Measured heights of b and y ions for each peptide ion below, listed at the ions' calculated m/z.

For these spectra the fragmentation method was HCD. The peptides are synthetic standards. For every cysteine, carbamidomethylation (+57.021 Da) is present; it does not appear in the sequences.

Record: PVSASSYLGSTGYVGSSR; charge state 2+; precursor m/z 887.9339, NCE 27
(175.119, 2) (y1);
(197.128, 23) (b2);
(262.151, 2) (y2);
(284.160, 19) (b3);
(349.183, 2) (y3);
(355.198, 12) (b4);
(406.204, 24) (y4);
(442.230, 13) (b5);
(505.273, 11) (y5);
(529.262, 5) (b6);
(668.336, 2) (y6);
(692.325, 11) (b7);
(725.358, 15) (y7);
(789.873, 3) (y16^2);
(805.409, 12) (b8);
(826.405, 18) (y8);
(862.430, 2) (b9);
(913.437, 20) (y9);
(970.459, 100) (y10);
(1050.510, 2) (b11);
(1083.543, 58) (y11);
(1246.606, 29) (y12);
(1333.638, 33) (y13);
(1369.663, 5) (b14);
(1420.670, 37) (y14);
(1491.707, 12) (y15);
(1578.740, 48) (y16);
(1677.808, 2) (y17)

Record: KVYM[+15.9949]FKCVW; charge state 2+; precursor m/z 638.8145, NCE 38
(205.097, 100) (y1);
(228.171, 33) (b2);
(304.166, 33) (y2);
(391.234, 19) (b3);
(407.220, 5) (b6^2);
(464.196, 14) (y3);
(487.235, 33) (b7^2);
(536.770, 5) (b8^2);
(538.269, 14) (b4);
(592.291, 29) (y4);
(685.338, 33) (b5);
(739.360, 14) (y5);
(813.433, 43) (b6);
(886.395, 5) (y6);
(973.463, 10) (b7);
(1049.458, 5) (y7)

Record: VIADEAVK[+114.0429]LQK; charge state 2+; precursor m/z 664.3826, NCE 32
(147.113, 14) (y1);
(213.160, 42) (b2);
(275.171, 10) (y2);
(284.197, 6) (b3);
(388.255, 14) (y3);
(399.224, 6) (b4);
(558.306, 5) (y9^2);
(630.393, 34) (y4);
(729.462, 19) (y5);
(800.499, 22) (y6);
(929.541, 21) (y7);
(1044.568, 37) (y8);
(1115.605, 100) (y9);
(1228.690, 4) (y10)

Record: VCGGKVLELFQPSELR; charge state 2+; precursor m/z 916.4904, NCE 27
(175.119, 9) (y1);
(260.106, 12) (b2);
(288.203, 15) (y2);
(317.128, 5) (b3);
(374.149, 11) (b4);
(417.246, 2) (y3);
(502.244, 23) (b5);
(504.278, 3) (y4);
(601.313, 100) (b6);
(714.397, 29) (b7);
(729.389, 27) (y6);
(729.919, 5) (y12^2);
(758.430, 8) (y13^2);
(786.941, 20) (y14^2);
(843.439, 24) (b8);
(866.956, 32) (y15^2);
(876.457, 43) (y7);
(956.523, 16) (b9);
(989.541, 41) (y8);
(1103.592, 14) (b10);
(1118.584, 44) (y9);
(1231.650, 92) (b11);
(1330.737, 38) (y11);
(1458.832, 3) (y12);
(1544.778, 5) (b14);
(1572.874, 12) (y14);
(1657.862, 2) (b15)

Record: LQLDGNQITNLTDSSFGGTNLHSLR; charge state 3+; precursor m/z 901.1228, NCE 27
(175.119, 7) (y1);
(242.150, 100) (b2);
(288.203, 2) (y2);
(355.234, 16) (b3);
(375.235, 16) (y3);
(470.261, 11) (b4);
(477.759, 7) (y9^2);
(512.294, 11) (y4);
(551.294, 7) (y10^2);
(638.326, 7) (y12^2);
(641.325, 9) (b6);
(695.839, 7) (y13^2);
(739.421, 7) (y6);
(746.363, 14) (y14^2);
(769.384, 9) (b7);
(802.905, 2) (y15^2);
(859.926, 11) (y16^2);
(882.468, 2) (b8);
(897.490, 11) (y8);
(910.450, 32) (y17^2);
(954.512, 34) (y9);
(966.992, 20) (y18^2);
(1031.022, 9) (y19^2);
(1088.043, 2) (y20^2);
(1101.580, 16) (y10);
(1116.554, 20) (y21^2);
(1174.067, 36) (y22^2);
(1188.612, 11) (y11);
(1230.609, 52) (y23^2);
(1275.644, 14) (y12);
(1390.671, 9) (y13);
(1491.719, 14) (y14);
(1819.893, 2) (y17)

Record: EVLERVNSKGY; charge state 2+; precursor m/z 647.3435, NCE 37
(182.081, 100) (y1);
(229.118, 51) (b2);
(239.103, 17) (y2);
(367.198, 20) (y3);
(454.230, 12) (y4);
(556.807, 31) (b10^2);
(627.346, 24) (b5);
(823.442, 23) (y7);
(840.457, 30) (b7);
(927.489, 30) (b8);
(952.485, 33) (y8);
(1055.584, 25) (b9);
(1065.569, 68) (y9)

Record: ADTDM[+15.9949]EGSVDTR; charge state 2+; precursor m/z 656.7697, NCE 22
(175.119, 8) (y1);
(187.071, 12) (b2);
(276.167, 36) (y2);
(288.119, 13) (b3);
(391.194, 52) (y3);
(403.146, 16) (b4);
(455.700, 12) (y8^2);
(490.262, 21) (y4);
(513.214, 14) (y9^2);
(550.181, 25) (b5);
(563.738, 100) (y10^2);
(577.294, 19) (y5);
(621.251, 17) (y11^2);
(634.315, 82) (y6);
(679.224, 32) (b6);
(736.245, 9) (b7);
(763.358, 42) (y7);
(823.277, 9) (b8);
(910.393, 27) (y8);
(922.346, 12) (b9);
(1025.420, 21) (y9);
(1037.373, 14) (b10);
(1126.468, 8) (y10);
(1138.421, 3) (b11)

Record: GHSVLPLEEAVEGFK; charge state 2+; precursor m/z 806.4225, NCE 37
(147.113, 11) (y1);
(195.088, 100) (b2);
(282.120, 63) (b3);
(294.181, 7) (y2);
(351.203, 20) (y3);
(381.188, 26) (b4);
(417.229, 1) (b8^2);
(480.245, 23) (y4);
(494.272, 15) (b5);
(579.314, 17) (y5);
(650.351, 16) (y6);
(704.409, 1) (b7);
(779.393, 10) (y7);
(833.452, 1) (b8);
(908.436, 7) (y8);
(1021.520, 4) (y9);
(1033.531, 2) (b10);
(1118.573, 42) (y10);
(1231.657, 9) (y11);
(1330.725, 3) (y12);
(1417.757, 6) (y13)